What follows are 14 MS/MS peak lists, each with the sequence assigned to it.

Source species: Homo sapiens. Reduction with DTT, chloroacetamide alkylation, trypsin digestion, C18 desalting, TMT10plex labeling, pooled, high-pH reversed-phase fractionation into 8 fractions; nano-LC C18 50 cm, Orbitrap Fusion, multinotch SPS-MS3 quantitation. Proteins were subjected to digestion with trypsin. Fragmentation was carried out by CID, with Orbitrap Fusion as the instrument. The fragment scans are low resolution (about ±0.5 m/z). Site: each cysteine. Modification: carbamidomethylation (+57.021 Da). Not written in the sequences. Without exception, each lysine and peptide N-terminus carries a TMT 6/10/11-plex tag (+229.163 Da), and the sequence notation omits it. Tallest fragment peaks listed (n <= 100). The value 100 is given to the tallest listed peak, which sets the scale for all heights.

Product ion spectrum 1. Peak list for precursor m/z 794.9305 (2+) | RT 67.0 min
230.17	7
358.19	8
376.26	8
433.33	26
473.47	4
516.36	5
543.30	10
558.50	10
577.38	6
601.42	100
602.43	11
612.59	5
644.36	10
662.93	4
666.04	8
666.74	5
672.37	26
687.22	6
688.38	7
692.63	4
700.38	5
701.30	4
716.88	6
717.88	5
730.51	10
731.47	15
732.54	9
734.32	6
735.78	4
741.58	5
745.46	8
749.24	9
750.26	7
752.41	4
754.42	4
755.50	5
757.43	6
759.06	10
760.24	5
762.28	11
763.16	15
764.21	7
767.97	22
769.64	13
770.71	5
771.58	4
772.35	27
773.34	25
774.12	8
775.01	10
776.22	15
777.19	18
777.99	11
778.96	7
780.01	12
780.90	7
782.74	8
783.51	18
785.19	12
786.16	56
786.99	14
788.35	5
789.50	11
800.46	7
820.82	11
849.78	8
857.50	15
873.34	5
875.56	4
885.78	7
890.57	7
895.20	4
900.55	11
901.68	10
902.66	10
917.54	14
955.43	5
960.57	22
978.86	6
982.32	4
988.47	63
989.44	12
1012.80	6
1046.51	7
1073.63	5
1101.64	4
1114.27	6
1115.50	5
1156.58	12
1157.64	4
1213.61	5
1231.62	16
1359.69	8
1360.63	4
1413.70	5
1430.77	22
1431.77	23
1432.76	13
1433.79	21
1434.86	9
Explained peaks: y1 at 376.26; y2 at 433.33; y4 at 601.42; y6 at 789.50; y7 at 917.54; y8 at 1046.51; y10 at 1231.62; b2 at 358.19; b4 at 543.30; b5 at 672.37; b6 at 800.46; b7 at 857.50; b8 at 988.47; b10 at 1156.58; y7-NH3 at 900.55; b6-NH3 at 783.51; a5 at 644.36; parent-H2O++ at 786.16; y4 isotope at 602.43; b8 isotope at 989.44
Suggested sequence: GAGQEQGMPAGK
Chance of being right: 99%
Intensity explained: 39%; Protein: Probable RNA-binding protein 19 (RBM19, Q9Y4C8); Residues the ladder does not order: G1-A2, G3-Q4, P9-A10

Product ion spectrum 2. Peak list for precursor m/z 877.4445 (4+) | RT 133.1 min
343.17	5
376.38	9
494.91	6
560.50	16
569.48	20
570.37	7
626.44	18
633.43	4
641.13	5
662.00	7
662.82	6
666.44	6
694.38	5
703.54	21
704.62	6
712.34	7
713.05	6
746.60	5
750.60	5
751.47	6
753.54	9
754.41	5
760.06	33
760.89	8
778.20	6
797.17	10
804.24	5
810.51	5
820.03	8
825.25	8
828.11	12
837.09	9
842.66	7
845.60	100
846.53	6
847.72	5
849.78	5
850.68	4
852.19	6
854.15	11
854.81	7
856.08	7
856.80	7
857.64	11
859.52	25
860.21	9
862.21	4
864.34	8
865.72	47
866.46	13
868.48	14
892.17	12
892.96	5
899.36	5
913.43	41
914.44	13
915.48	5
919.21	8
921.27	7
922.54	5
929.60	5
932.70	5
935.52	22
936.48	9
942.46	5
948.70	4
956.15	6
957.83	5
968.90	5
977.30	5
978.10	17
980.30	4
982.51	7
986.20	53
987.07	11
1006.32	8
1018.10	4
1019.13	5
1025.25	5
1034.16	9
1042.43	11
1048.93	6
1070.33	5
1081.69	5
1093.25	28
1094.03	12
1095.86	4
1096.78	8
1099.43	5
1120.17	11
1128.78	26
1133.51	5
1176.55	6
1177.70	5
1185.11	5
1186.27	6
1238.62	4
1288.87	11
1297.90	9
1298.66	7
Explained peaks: y13++ at 828.11; y14++ at 892.17; y15++ at 935.52; y16++ at 986.20; y17++ at 1042.43; y18++ at 1093.25; y19++ at 1128.78; y20++ at 1185.11; y22++ at 1297.90; y22+++ at 865.72; b1 at 343.17; b3 at 569.48; b4 at 666.44; b5 at 753.54; b6 at 913.43; b9++ at 626.44; y22-H2O++ at 1288.87; b14-H2O++ at 854.15; b3 isotope at 570.37; b5 isotope at 754.41; b6 isotope at 914.44
Suggested sequence: LPEPSCPQLATLTSQCLTYEPTQRPSFR
Chance of being right: 99%
Intensity explained: 35%; Protein: Non-receptor tyrosine-protein kinase TYK2 (TYK2, P29597); Residues the ladder does not order: P2-E3, P7-Q8, C16-R28

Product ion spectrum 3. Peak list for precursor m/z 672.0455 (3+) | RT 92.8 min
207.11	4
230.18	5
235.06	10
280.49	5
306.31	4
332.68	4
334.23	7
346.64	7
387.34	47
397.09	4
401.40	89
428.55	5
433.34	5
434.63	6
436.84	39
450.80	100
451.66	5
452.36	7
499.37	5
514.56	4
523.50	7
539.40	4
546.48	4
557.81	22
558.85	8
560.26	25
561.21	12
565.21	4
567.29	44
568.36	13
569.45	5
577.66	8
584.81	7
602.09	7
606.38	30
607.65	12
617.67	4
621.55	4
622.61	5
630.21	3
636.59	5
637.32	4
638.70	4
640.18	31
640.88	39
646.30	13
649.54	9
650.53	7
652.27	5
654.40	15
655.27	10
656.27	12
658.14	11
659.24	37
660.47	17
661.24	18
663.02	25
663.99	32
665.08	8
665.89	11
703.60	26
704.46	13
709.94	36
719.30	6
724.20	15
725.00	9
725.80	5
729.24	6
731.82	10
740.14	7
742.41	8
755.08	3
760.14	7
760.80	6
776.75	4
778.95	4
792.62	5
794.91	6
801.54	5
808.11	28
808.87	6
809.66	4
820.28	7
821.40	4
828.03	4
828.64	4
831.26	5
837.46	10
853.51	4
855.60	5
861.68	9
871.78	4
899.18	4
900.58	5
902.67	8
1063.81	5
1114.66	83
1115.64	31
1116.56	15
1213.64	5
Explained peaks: y5 at 646.30; y10 at 1114.66; y10++ at 557.81; y11 at 1213.64; y11++ at 607.65; y13++ at 724.20; b3 at 567.29; b5 at 801.54; b5++ at 401.40; b6 at 900.58; b6++ at 450.80; y6-H2O at 742.41; a3 at 539.40; b3 isotope at 568.36; y10 isotope at 1115.64
Suggested sequence: SLHPHVPGVTNLQVMR
Chance of being right: 99%
Intensity explained: 34%; Protein: Plectin (PLEC, Q15149); Residues the ladder does not order: S1-H3, P4-H5, P7-N11, L12-R16

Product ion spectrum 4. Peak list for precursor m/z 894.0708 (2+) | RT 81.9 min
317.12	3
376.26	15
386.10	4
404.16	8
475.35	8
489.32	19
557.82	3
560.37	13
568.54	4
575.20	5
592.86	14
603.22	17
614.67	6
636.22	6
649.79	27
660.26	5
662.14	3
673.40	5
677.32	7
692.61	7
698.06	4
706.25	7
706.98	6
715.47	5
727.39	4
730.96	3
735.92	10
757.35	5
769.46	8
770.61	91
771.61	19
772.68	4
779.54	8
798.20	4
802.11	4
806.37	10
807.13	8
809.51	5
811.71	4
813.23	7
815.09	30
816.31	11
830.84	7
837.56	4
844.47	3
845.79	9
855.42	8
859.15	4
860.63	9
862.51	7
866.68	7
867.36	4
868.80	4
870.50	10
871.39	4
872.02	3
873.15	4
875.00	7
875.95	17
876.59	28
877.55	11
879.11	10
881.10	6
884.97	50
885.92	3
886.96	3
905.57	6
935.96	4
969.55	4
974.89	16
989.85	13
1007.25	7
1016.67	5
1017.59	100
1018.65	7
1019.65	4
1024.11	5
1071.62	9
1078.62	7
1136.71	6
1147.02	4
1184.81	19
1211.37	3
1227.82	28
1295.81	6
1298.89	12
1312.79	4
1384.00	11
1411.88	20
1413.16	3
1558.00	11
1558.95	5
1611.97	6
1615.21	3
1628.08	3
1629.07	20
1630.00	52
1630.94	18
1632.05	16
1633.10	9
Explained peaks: y2 at 489.32; y3 at 560.37; y4 at 673.40; y5 at 770.61; y7 at 1184.81; y7++ at 592.86; y8 at 1312.79; y9 at 1384.00; y10++ at 735.92; b1 at 317.12; b2 at 404.16; b3 at 475.35; b4 at 603.22; b5 at 660.26; b6 at 1017.59; b8 at 1227.82; b9 at 1298.89; b10 at 1411.88; y8-NH3 at 1295.81; y1 or a2 at 376.26; parent-H2O++ at 884.97; y5 isotope at 771.61; b6 isotope at 1018.65
Suggested sequence: SSAQGKPLALK
Chance of being right: 99%
Intensity explained: 44%; Protein: Ran GTPase-activating protein 1 (RANGAP1, P46060); Residues the ladder does not order: none

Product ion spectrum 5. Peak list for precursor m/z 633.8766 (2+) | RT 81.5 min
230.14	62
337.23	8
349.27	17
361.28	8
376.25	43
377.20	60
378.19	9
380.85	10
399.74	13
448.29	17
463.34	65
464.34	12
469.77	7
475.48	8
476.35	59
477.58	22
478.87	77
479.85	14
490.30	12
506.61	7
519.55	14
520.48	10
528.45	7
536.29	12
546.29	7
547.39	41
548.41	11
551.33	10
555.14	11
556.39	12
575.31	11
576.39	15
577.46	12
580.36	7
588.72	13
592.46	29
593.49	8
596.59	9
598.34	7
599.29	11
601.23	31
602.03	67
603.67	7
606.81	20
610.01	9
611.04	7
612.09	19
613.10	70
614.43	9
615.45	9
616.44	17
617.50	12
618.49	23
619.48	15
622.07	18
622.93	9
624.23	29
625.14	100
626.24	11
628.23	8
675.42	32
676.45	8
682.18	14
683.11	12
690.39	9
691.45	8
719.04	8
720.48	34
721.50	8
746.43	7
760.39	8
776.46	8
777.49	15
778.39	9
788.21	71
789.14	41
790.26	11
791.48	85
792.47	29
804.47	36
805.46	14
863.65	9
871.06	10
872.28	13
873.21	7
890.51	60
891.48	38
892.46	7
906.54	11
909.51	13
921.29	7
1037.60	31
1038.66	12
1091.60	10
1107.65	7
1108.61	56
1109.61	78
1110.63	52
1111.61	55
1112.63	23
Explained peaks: y1 at 376.25; y2 at 463.34; y3 at 592.46; y4 at 720.48; y5 at 791.48; y6 at 890.51; b1 at 377.20; b2 at 476.35; b3 at 547.39; b4 at 675.42; b5 at 804.47; y3-NH3 at 575.31; a1 at 349.27; a2 at 448.29; a5 at 776.46; parent-H2O++ at 625.14; b1 isotope at 378.19; y2 isotope at 464.34; b3 isotope at 548.41; y3 isotope at 593.49; b4 isotope at 676.45; y4 isotope at 721.50; y5 isotope at 792.47; b5 isotope at 805.46
Suggested sequence: FVAQESK
Chance of being right: 99%
Intensity explained: 35%; Protein: Pleckstrin homology domain-containing family M member 2 (PLEKHM2, Q8IWE5); Residues the ladder does not order: none

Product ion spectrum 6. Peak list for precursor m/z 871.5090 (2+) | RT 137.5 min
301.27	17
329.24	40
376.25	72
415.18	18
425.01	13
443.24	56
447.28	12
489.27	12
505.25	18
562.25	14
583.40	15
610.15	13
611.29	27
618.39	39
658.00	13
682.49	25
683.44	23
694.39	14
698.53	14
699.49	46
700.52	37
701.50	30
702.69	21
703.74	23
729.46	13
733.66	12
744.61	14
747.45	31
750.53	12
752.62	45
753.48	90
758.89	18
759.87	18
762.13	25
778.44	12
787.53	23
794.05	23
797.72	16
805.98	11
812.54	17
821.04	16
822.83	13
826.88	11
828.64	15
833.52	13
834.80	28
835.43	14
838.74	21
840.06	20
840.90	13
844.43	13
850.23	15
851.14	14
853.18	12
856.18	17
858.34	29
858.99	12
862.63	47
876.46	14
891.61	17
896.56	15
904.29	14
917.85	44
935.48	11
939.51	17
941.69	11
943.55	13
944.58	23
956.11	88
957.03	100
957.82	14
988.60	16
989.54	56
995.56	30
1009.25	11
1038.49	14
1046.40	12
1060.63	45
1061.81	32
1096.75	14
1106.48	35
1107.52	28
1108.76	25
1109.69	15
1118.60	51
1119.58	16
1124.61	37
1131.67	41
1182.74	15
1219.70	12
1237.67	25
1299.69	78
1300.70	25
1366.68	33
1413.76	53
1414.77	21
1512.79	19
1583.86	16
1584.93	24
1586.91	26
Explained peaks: y1 at 376.25; y2 at 505.25; y3 at 618.39; y4 at 747.45; y5 at 876.46; y6 at 989.54; y7 at 1060.63; y8 at 1131.67; y10 at 1299.69; y11 at 1413.76; b1 at 329.24; b2 at 443.24; b4 at 611.29; b5 at 682.49; b6 at 753.48; b8 at 995.56; b9 at 1124.61; b10 at 1237.67; b11 at 1366.68; y4-H2O at 729.46; b10-H2O at 1219.70; a1 at 301.27; a4 at 583.40; parent-H2O++ at 862.63; y7 isotope at 1061.81; y10 isotope at 1300.70; y11 isotope at 1414.77
Suggested sequence: VNPAAALEELEK
Chance of being right: 99%
Intensity explained: 39%; Protein: U3 small nucleolar RNA-associated protein 14 homolog A (UTP14A, Q9BVJ6); Residues the ladder does not order: P3-A4

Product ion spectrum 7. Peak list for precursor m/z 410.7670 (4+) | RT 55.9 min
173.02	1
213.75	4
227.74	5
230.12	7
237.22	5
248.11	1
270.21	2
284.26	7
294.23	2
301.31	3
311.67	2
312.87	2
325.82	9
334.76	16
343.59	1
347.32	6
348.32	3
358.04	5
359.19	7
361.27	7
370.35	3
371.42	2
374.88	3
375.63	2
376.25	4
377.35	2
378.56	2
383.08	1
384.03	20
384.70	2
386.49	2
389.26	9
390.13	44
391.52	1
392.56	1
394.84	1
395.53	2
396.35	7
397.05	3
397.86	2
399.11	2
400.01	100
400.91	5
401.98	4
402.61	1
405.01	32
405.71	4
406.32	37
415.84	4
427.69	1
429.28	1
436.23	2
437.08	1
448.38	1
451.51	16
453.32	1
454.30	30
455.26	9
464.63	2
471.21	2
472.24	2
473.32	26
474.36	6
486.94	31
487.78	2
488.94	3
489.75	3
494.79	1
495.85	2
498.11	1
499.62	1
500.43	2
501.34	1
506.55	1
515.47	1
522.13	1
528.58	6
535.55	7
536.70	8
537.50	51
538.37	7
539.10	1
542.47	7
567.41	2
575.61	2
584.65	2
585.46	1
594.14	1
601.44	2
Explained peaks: y1 at 376.25; y2 at 473.32; y4++ at 451.51; y5++ at 486.94; y6++ at 537.50; b2 at 454.30; b4++ at 334.76; b7+++ at 390.13; b4-H2O++ at 325.82; b2 isotope at 455.26; y2 isotope at 474.36
Suggested sequence: SHLTAAKPK
Chance of being right: 99%
Intensity explained: 38%; Protein: Protein TANC1 (TANC1, Q9C0D5); Residues the ladder does not order: S1-H2, A6-K7

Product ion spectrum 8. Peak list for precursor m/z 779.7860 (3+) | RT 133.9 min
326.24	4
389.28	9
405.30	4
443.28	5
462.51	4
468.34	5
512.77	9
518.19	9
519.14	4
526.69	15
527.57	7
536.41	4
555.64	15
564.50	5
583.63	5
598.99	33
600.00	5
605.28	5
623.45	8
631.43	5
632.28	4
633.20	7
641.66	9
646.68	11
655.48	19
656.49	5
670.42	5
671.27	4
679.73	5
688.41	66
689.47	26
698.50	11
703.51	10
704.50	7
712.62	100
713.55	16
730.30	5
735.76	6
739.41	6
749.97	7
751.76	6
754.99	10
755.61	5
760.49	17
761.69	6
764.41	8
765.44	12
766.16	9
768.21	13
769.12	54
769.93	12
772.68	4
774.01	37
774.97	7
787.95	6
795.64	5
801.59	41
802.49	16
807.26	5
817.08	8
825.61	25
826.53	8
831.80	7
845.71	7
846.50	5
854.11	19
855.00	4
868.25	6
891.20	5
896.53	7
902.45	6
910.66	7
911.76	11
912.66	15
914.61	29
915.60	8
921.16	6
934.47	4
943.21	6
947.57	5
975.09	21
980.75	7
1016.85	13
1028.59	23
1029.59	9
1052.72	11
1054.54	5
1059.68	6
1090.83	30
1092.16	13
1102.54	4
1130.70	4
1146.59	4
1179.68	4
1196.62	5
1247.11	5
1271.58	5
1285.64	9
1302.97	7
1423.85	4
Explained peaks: y3 at 389.28; y4 at 518.19; y5 at 631.43; y6 at 688.41; y7 at 801.59; y8 at 914.61; y9 at 1028.59; y12 at 1285.64; b7 at 1052.72; b7++ at 526.69; b8++ at 555.64; b9 at 1196.62; b9++ at 598.99; b10++ at 655.48; b11 at 1423.85; b11++ at 712.62; b12++ at 769.12; b13++ at 825.61; b14++ at 854.11; b15++ at 910.66; b16++ at 975.09; y8-H2O at 896.53; b2-NH3 at 468.34; b3-H2O at 564.50; b10-H2O++ at 646.68; b11-H2O++ at 703.51; b17-H2O++ at 1016.85; parent-H2O+++ at 774.01; y6 isotope at 689.47; y7 isotope at 802.49; y8 isotope at 915.60; y9 isotope at 1029.59
Suggested sequence: VRPLNNEGSLNLLGLETIR
Chance of being right: 99%
Intensity explained: 58%; Protein: Serine/threonine-protein kinase MRCK alpha (CDC42BPA, Q5VT25); Residues the ladder does not order: V1-E7, T17-R19

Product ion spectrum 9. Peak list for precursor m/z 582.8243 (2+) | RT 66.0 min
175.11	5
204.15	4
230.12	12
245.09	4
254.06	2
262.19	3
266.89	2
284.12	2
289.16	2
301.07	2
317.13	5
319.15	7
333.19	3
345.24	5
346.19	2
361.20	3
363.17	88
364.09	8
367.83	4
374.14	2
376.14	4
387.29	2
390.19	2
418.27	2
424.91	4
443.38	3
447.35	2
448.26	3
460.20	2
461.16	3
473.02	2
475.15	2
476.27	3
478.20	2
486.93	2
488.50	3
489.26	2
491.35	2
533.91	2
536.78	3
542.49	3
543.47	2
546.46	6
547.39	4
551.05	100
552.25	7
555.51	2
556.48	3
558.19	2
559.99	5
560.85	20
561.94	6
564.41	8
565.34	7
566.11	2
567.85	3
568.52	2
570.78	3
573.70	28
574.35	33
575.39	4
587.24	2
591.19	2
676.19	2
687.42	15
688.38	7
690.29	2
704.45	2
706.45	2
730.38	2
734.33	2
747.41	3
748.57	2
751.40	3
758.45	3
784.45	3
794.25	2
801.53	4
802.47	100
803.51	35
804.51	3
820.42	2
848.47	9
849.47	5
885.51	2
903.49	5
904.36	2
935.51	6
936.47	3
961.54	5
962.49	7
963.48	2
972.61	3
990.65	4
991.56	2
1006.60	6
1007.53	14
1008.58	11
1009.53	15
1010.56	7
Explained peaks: y1 at 175.11; y2 at 262.19; y3 at 363.17; y6 at 690.29; y7 at 747.41; y8 at 848.47; b1 at 317.13; b2 at 418.27; b5 at 687.42; b6 at 802.47; b7 at 903.49; y2-NH3 at 245.09; y3-H2O at 345.24; b6-H2O at 784.45; b7-H2O at 885.51; b8-H2O at 972.61; a1 at 289.16; a2 at 390.19; a3 at 447.35; parent-H2O++ at 573.70; y3 isotope at 364.09; b5 isotope at 688.38; b6 isotope at 803.51; y8 isotope at 849.47; b7 isotope at 904.36
Suggested sequence: STGVLDTSR
Chance of being right: 99%
Intensity explained: 45%; Protein: Triple functional domain protein (TRIO, O75962); Residues the ladder does not order: V4-L5

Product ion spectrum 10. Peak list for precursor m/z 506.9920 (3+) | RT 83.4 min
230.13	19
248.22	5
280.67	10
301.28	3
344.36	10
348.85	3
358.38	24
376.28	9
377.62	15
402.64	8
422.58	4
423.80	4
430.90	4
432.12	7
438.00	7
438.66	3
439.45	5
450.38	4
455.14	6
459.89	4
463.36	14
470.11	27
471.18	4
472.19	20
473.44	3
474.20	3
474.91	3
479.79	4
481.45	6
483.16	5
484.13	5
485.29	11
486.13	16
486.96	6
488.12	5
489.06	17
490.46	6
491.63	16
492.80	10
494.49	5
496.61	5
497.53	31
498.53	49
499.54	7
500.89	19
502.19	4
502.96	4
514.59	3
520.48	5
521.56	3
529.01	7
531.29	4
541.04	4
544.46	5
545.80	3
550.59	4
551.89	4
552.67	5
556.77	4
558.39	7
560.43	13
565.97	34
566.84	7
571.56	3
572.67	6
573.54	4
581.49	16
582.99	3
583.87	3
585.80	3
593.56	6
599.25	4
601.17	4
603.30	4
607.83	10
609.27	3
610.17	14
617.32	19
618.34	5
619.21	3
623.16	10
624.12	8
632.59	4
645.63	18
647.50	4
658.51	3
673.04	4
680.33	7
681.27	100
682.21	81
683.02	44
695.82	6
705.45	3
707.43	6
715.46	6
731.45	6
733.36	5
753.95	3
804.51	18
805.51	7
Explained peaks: y1 at 376.28; y2 at 463.36; y4 at 707.43; y5 at 804.51; y5++ at 402.64; y6++ at 581.49; b1 at 301.28; b3 at 715.46; y7++ or y3 at 610.17; y5 isotope at 805.51
Suggested sequence: AGKPPFSK
Chance of being right: 90%
Intensity explained: 10%; Protein: Dystonin (DST, Q03001); Residues the ladder does not order: P5-F6

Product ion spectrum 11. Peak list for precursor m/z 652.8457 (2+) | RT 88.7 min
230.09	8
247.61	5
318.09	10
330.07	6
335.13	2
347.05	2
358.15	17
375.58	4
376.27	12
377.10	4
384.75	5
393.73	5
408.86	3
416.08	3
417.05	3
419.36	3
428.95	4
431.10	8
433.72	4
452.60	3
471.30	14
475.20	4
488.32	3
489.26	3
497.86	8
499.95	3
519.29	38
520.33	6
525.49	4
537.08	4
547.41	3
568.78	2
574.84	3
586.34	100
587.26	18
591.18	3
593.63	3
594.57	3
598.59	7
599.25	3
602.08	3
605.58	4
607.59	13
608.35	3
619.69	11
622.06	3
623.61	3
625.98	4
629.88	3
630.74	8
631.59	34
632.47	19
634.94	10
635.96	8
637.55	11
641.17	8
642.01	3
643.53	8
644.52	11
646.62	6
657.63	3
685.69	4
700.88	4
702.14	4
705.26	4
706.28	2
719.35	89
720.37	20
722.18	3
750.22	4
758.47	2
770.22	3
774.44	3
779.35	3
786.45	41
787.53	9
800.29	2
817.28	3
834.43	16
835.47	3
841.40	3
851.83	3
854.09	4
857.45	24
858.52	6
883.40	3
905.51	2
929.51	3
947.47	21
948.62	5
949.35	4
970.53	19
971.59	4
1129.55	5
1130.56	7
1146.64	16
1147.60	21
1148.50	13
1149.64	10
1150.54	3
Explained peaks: y2 at 335.13; y4 at 519.29; y6 at 719.35; y7 at 834.43; y8 at 947.47; b1 at 358.15; b2 at 471.30; b3 at 586.34; b5 at 786.45; b6 at 857.45; b7 at 970.53; b8 at 1130.56; y2-NH3 at 318.09; y8-H2O at 929.51; a5 at 758.47; y4 isotope at 520.33; b3 isotope at 587.26; y6 isotope at 720.37; b5 isotope at 787.53; y7 isotope at 835.47; b6 isotope at 858.52; y8 isotope at 948.62; b7 isotope at 971.59
Suggested sequence: QLDAEALCR
Chance of being right: 99%
Intensity explained: 52%; Protein: High affinity cAMP-specific and IBMX-insensitive 3',5'-cyclic phosphodiesterase 8A (PDE8A, O60658); Residues the ladder does not order: A4-E5

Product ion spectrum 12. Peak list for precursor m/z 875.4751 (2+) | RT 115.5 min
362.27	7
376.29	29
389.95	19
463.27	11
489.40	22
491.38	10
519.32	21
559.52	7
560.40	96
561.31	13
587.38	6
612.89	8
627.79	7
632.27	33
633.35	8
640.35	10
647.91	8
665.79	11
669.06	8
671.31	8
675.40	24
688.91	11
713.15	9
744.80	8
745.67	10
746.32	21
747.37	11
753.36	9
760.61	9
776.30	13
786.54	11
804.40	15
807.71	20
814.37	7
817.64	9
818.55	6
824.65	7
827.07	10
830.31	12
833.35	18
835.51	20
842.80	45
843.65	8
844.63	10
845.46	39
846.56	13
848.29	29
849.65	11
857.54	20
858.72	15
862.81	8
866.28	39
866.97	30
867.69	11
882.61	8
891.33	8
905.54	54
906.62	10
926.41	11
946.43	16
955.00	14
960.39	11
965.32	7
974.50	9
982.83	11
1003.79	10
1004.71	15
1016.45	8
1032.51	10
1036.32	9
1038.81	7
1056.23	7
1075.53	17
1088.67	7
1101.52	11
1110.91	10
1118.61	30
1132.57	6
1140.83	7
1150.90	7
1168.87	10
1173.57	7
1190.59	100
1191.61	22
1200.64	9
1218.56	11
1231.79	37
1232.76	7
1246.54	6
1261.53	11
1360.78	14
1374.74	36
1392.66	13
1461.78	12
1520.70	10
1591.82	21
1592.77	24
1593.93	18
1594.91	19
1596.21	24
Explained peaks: y1 at 376.29; y2 at 489.40; y3 at 560.40; y4 at 675.40; y5 at 804.40; y6 at 905.54; y7 at 1004.71; y8 at 1118.61; y9 at 1231.79; y10 at 1360.78; b2 at 519.32; b3 at 632.27; b4 at 746.32; b5 at 845.46; b6 at 946.43; b7 at 1075.53; b8 at 1190.59; b9 at 1261.53; b10 at 1374.74; b8-NH3 at 1173.57; a1 at 362.27; parent-H2O++ at 866.28; y3 isotope at 561.31; b3 isotope at 633.35; b4 isotope at 747.37; b5 isotope at 846.56; y6 isotope at 906.62; b8 isotope at 1191.61; y9 isotope at 1232.76
Suggested sequence: CELNVTEDALK
Chance of being right: 99%
Intensity explained: 48%; Protein: ATP-dependent clpX-like chaperone, mitochondrial (CLPX, O76031); Residues the ladder does not order: none

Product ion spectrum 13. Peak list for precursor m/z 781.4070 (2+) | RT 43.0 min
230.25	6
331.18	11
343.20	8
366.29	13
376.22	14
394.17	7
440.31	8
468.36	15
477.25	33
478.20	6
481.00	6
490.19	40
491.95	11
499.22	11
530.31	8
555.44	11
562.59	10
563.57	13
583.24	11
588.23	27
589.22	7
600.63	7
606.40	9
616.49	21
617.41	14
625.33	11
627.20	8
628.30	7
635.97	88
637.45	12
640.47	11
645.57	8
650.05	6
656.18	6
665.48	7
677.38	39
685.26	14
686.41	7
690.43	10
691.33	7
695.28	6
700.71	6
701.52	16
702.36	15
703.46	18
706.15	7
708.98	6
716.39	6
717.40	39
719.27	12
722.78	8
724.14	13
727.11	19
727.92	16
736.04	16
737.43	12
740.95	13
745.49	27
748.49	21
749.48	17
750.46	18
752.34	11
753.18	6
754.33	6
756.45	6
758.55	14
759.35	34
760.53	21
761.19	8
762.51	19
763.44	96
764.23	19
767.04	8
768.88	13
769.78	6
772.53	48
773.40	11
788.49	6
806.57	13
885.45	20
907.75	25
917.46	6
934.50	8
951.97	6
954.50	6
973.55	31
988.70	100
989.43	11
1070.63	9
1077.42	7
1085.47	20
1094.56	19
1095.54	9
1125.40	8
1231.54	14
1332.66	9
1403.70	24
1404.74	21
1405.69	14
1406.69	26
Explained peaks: y1 at 376.22; y2 at 477.25; y3 at 606.40; y4 at 677.38; y5 at 806.57; y6 at 934.50; y7 at 1094.56; y8 at 1231.54; y8++ at 616.49; b1 at 331.18; b2 at 468.36; b3 at 628.30; b4 at 756.45; b5 at 885.45; b7 at 1085.47; y5-H2O at 788.49; y6-NH3 at 917.46; y7-NH3 at 1077.42; a2 at 440.31; parent-H2O++ at 772.53; y2 isotope at 478.20; y7 isotope at 1095.54
Suggested sequence: THCQEAETK
Chance of being right: 99%
Intensity explained: 21%; Protein: E3 ubiquitin-protein ligase RNF213 (RNF213, Q63HN8); Residues the ladder does not order: none

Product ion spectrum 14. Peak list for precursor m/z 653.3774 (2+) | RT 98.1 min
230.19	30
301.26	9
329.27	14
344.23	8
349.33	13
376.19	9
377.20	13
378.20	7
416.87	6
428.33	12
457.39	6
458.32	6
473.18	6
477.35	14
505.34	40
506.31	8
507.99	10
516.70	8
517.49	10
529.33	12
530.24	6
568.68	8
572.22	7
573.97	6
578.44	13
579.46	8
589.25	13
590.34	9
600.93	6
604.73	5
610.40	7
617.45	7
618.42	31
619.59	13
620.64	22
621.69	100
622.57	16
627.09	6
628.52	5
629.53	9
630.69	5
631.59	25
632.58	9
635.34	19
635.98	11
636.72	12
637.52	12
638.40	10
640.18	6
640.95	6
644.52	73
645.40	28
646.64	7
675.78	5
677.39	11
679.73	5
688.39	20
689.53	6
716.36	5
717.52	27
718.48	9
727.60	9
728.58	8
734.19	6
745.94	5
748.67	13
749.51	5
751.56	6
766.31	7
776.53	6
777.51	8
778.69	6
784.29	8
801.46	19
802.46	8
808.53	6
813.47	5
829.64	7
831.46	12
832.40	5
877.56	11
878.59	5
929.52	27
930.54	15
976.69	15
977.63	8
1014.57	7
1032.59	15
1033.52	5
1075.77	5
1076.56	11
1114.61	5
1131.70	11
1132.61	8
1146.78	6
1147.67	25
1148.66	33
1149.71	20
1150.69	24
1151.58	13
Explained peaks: y5 at 589.25; y6 at 688.39; y7 at 801.46; y8 at 929.52; b1 at 377.20; b2 at 505.34; b3 at 618.42; b4 at 717.52; b5 at 831.46; b7 at 1032.59; b8 at 1131.70; y3-NH3 at 344.23; y5-NH3 at 572.22; b5-H2O at 813.47; b7-H2O at 1014.57; b8-NH3 at 1114.61; a1 at 349.33; a2 at 477.35; parent-H2O++ at 644.52; b2 isotope at 506.31; b3 isotope at 619.59; b4 isotope at 718.48; y7 isotope at 802.46; b5 isotope at 832.40; y8 isotope at 930.54; b7 isotope at 1033.52; b8 isotope at 1132.61
Suggested sequence: FQIVNNSVR
Chance of being right: 99%
Intensity explained: 34%; Protein: Centrosomal protein of 192 kDa (CEP192, Q8TEP8); Residues the ladder does not order: N6-S7